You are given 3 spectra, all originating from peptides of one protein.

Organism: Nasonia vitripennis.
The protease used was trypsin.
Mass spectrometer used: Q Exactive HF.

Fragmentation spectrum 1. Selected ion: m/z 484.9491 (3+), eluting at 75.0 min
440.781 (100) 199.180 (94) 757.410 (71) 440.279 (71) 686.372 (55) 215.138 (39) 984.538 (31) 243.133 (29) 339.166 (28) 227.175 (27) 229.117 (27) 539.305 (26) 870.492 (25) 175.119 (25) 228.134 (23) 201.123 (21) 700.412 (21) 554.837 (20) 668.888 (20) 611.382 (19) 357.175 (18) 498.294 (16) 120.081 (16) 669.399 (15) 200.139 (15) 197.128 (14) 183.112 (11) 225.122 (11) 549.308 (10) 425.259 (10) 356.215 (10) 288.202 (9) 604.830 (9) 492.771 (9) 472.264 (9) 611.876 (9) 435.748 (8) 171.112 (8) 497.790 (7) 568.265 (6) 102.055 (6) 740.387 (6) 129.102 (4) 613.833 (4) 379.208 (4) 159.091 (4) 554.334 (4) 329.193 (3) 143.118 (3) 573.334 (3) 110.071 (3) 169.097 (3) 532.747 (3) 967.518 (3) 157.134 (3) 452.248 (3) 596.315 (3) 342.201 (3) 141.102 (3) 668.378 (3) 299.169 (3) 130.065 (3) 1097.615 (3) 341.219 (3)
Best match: LLELNLAFNHLR (99%)
Ions assigned:
440.781 (100) [?] 199.180 (94) [a2] 757.410 (71) [y6] 440.279 (71) [?] 686.372 (55) [y5] 215.138 (39) [int(LE-CO)] 984.538 (31) [y8] 243.133 (29) [int(LE)] 339.166 (28) [int(ELN-H2O)] 227.175 (27) [b2] 229.117 (27) [?] 539.305 (26) [y4] 870.492 (25) [y7] 175.119 (25) [y1] 228.134 (23) [int(LN)] 201.123 (21) [?] 700.412 (21) [?] 554.837 (20) [?] 668.888 (20) [?] 611.382 (19) [?] 357.175 (18) [int(ELN)] 498.294 (16) [?] 120.081 (16) [F immonium] 669.399 (15) [?] 200.139 (15) [int(LN-CO)] 197.128 (14) [?] 183.112 (11) [?] 225.122 (11) [int(LE-H2O)] 549.308 (10) [y9++] 425.259 (10) [y3] 356.215 (10) [b3] 288.202 (9) [y2] 604.830 (9) [y10-H2O++] 492.771 (9) [y8++] 472.264 (9) [?] 611.876 (9) [?] 435.748 (8) [y7++] 171.112 (8) [?] 497.790 (7) [?] 568.265 (6) [?] 102.055 (6) [E immonium] 740.387 (6) [y6-NH3] 129.102 (4) [?] 613.833 (4) [y10++] 379.208 (4) [y6++] 159.091 (4) [?] 554.334 (4) [?] 329.193 (3) [?] 143.118 (3) [?] 573.334 (3) [?] 110.071 (3) [H immonium] 169.097 (3) [?] 532.747 (3) [?] 967.518 (3) [?] 157.134 (3) [?] 452.248 (3) [?] 596.315 (3) [?] 342.201 (3) [?] 141.102 (3) [?] 668.378 (3) [?] 299.169 (3) [int(NLA)] 130.065 (3) [?] 1097.615 (3) [y9] 341.219 (3) [int(LNL)]

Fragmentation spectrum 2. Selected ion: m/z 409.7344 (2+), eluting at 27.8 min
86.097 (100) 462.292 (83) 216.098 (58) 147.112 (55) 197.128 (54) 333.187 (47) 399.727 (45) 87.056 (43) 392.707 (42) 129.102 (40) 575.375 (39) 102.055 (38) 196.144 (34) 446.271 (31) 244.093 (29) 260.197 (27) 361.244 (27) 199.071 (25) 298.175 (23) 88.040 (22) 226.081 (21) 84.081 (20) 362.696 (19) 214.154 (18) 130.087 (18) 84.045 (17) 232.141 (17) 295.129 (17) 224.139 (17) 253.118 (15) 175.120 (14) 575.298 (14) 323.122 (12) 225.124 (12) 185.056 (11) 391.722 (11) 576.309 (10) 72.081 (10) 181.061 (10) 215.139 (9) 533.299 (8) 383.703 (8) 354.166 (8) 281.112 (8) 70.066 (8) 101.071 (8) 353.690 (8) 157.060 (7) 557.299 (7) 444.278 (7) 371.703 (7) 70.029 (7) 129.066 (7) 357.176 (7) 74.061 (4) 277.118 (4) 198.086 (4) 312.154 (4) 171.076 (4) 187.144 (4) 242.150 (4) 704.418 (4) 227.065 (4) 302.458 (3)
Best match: NELTTLK (99%)
Ions assigned:
86.097 (100) [L/I immonium] 462.292 (83) [y4] 216.098 (58) [a2] 147.112 (55) [y1] 197.128 (54) [int(LT-H2O)] 333.187 (47) [?] 399.727 (45) [?] 87.056 (43) [a1] 392.707 (42) [?] 129.102 (40) [y1-H2O] 575.375 (39) [y5] 102.055 (38) [E immonium] 196.144 (34) [?] 446.271 (31) [?] 244.093 (29) [b2] 260.197 (27) [y2] 361.244 (27) [y3] 199.071 (25) [?] 298.175 (23) [?] 88.040 (22) [?] 226.081 (21) [b2-H2O] 84.081 (20) [K-NH3 immonium] 362.696 (19) [?] 214.154 (18) [?] 130.087 (18) [y1-NH3] 84.045 (17) [E-H2O immonium] 232.141 (17) [?] 295.129 (17) [?] 224.139 (17) [?] 253.118 (15) [?] 175.120 (14) [?] 575.298 (14) [?] 323.122 (12) [?] 225.124 (12) [?] 185.056 (11) [?] 391.722 (11) [?] 576.309 (10) [?] 72.081 (10) [?] 181.061 (10) [?] 215.139 (9) [int(LT)] 533.299 (8) [?] 383.703 (8) [?] 354.166 (8) [?] 281.112 (8) [?] 70.066 (8) [?] 101.071 (8) [?] 353.690 (8) [?] 157.060 (7) [?] 557.299 (7) [?] 444.278 (7) [y4-H2O] 371.703 (7) [?] 70.029 (7) [?] 129.066 (7) [?] 357.176 (7) [b3] 74.061 (4) [T immonium] 277.118 (4) [?] 198.086 (4) [?] 312.154 (4) [?] 171.076 (4) [?] 187.144 (4) [int(LT-CO)] 242.150 (4) [?] 704.418 (4) [y6] 227.065 (4) [b2-NH3] 302.458 (3) [?]

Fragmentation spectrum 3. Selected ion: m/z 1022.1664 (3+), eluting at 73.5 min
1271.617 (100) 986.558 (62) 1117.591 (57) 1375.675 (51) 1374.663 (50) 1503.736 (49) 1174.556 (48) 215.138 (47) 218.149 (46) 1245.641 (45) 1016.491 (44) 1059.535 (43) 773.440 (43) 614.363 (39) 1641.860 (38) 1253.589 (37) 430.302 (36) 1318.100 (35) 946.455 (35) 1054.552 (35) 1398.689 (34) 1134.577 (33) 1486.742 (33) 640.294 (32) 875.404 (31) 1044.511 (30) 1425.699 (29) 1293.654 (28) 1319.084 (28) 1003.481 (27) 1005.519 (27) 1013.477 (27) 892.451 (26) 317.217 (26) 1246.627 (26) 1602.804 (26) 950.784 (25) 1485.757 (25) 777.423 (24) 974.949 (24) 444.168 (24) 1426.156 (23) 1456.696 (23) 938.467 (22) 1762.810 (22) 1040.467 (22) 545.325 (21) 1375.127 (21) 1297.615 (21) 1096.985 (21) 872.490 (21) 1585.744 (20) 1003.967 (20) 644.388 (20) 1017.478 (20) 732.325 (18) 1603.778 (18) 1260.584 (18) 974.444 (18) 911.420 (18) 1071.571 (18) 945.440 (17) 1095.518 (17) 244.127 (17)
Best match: TITDKSNDAIDKC[+57.0215]VEEQMNVEVDLVAK (99%)
Ions assigned:
1271.617 (100) [?] 986.558 (62) [y9] 1117.591 (57) [y10] 1375.675 (51) [?] 1374.663 (50) [b24++] 1503.736 (49) [y13] 1174.556 (48) [b11] 215.138 (47) [b2] 218.149 (46) [y2] 1245.641 (45) [y11] 1016.491 (44) [precursor-NH3+++] 1059.535 (43) [b10] 773.440 (43) [y7] 614.363 (39) [?] 1641.860 (38) [?] 1253.589 (37) [y22++] 430.302 (36) [y4] 1318.100 (35) [b23++] 946.455 (35) [b9] 1054.552 (35) [?] 1398.689 (34) [?] 1134.577 (33) [?] 1486.742 (33) [?] 640.294 (32) [?] 875.404 (31) [b8] 1044.511 (30) [?] 1425.699 (29) [y25++] 1293.654 (28) [?] 1319.084 (28) [?] 1003.481 (27) [y17++] 1005.519 (27) [?] 1013.477 (27) [?] 892.451 (26) [?] 317.217 (26) [y3] 1246.627 (26) [?] 1602.804 (26) [y14] 950.784 (25) [y25+++] 1485.757 (25) [?] 777.423 (24) [?] 974.949 (24) [b17++ isotope] 444.168 (24) [?] 1426.156 (23) [?] 1456.696 (23) [?] 938.467 (22) [?] 1762.810 (22) [y15] 1040.467 (22) [?] 545.325 (21) [y5] 1375.127 (21) [?] 1297.615 (21) [?] 1096.985 (21) [b19++] 872.490 (21) [?] 1585.744 (20) [?] 1003.967 (20) [?] 644.388 (20) [y6] 1017.478 (20) [?] 732.325 (18) [?] 1603.778 (18) [?] 1260.584 (18) [b22++] 974.444 (18) [b17++] 911.420 (18) [?] 1071.571 (18) [?] 945.440 (17) [?] 1095.518 (17) [?] 244.127 (17) [int(DK)]

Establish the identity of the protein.
Uncharacterized protein (100679541, A0A7M7GDR0).

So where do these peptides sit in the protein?
NELTTLK (124-130), LLELNLAFNHLR (140-151), TITDKSNDAIDKCVEEQMNVEVDLVAK (241-267).

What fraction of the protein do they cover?
46 of 300 residues (15%).